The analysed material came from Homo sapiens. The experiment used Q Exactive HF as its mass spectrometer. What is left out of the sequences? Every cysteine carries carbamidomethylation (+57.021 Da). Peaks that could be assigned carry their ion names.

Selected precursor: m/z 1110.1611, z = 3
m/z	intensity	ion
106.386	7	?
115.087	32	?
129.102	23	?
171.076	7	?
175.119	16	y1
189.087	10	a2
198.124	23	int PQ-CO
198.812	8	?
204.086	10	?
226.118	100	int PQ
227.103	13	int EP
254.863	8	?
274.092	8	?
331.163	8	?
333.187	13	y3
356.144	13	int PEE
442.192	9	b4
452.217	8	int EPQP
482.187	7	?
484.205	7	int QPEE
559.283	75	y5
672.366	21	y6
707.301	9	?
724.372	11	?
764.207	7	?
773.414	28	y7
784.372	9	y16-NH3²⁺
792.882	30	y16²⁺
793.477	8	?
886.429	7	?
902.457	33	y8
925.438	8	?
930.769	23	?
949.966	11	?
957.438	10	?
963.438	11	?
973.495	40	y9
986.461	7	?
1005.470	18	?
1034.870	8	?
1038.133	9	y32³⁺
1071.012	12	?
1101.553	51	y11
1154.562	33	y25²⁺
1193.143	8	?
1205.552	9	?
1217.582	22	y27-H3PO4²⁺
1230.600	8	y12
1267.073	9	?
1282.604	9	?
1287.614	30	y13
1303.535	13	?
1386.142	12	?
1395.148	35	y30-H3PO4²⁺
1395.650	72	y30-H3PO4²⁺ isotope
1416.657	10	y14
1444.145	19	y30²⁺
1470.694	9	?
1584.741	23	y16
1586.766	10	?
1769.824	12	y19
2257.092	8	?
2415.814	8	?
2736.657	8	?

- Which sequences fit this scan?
  1. SEPQPEEGS(ph)PAGGQKGGAPAEGEGAAETLPEASR (99%)